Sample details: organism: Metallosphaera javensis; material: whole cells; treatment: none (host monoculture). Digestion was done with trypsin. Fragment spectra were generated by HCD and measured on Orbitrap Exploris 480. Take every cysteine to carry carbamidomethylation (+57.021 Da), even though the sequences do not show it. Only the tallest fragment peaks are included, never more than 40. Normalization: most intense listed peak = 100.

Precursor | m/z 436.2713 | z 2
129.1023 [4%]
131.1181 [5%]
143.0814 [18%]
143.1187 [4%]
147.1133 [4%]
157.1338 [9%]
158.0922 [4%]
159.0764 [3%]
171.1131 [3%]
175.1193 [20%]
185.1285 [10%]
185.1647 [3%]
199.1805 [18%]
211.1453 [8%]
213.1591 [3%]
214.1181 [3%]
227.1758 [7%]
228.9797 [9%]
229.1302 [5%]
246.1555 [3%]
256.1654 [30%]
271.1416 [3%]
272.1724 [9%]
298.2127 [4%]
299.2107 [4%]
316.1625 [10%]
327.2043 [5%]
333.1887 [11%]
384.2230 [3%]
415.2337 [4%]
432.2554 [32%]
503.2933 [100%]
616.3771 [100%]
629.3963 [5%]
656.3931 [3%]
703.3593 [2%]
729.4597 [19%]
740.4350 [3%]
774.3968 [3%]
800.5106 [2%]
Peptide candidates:
- AAILAVSAR | near certain, 99%
Modifications: none
Elemental formula: C38H70N12O11
Calculated mass: 870.5287 Da
Precursor mass error: -0.7 ppm
Intensity explained: 83%
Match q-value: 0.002
Measured neutral mass: 870.528 Da
Termini: one end was not made by the enzyme
Stretches of unproven order: none
Annotated peaks:
y1: 175.1193
y2: 246.1555
y3: 333.1887
y4: 432.2554
y5: 503.2933
y6: 616.3771
y7: 729.4597
b2: 143.0814
b3: 256.1654
y1-17: 158.0922
y2-17: 229.1302
y3-17: 316.1625
y4-17: 415.2337
internal-AV-28: 143.1187
internal-AI-28: 157.1338
internal-SA: 159.0764
internal-AV: 171.1131
internal-AI: 185.1285
internal-IL-28: 199.1805
internal-IL: 227.1758
internal-AIL: 298.2127